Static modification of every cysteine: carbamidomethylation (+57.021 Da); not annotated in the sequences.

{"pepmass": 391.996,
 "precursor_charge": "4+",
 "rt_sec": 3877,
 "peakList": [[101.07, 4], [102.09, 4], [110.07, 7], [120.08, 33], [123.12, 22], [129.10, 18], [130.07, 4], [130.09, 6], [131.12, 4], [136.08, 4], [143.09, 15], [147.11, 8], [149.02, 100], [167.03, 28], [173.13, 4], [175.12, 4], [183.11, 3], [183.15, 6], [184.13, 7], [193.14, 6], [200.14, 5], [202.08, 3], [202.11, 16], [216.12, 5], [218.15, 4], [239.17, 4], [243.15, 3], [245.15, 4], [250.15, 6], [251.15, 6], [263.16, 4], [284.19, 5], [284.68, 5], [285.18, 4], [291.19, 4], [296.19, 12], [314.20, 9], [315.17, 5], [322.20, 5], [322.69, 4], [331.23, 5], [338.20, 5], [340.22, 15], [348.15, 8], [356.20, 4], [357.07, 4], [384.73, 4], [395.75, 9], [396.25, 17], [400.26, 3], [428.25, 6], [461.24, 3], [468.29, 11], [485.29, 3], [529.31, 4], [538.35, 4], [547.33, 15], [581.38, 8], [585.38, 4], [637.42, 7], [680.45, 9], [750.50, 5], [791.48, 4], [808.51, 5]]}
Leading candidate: FKLTGPIQVIHLAK
Assignment confidence: 0.99
Modified residues: none
Molecular formula: C75H125N19O17
Calculated monoisotopic mass: 1563.9501 Da
Matched intensity: 33%
Bond coverage: 9 of 13
Protein's organism: Homo sapiens
Observed mass: 1563.955 Da
Interpreted peaks:
101.07	imm. Q
110.07	imm. H
120.08	imm. F
129.10	y1-H2O
130.09	y1-NH3
147.11	y1
200.14	y2-H2O
218.15	y2
291.19	y5²⁺
322.69	b6²⁺
331.23	y3
340.22	y9³⁺
396.25	y7-NH3²⁺
400.26	internal KLTG
468.29	y4
529.31	b5-H2O
547.33	b5
581.38	y5
680.45	y6
791.48	y7-NH3
808.51	y7

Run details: The specimen is from Homo sapiens. The sample: extract: K-GG peptide immunoprecipitation. The proteins had been digested by trypsin. Fragmentation used: HCD.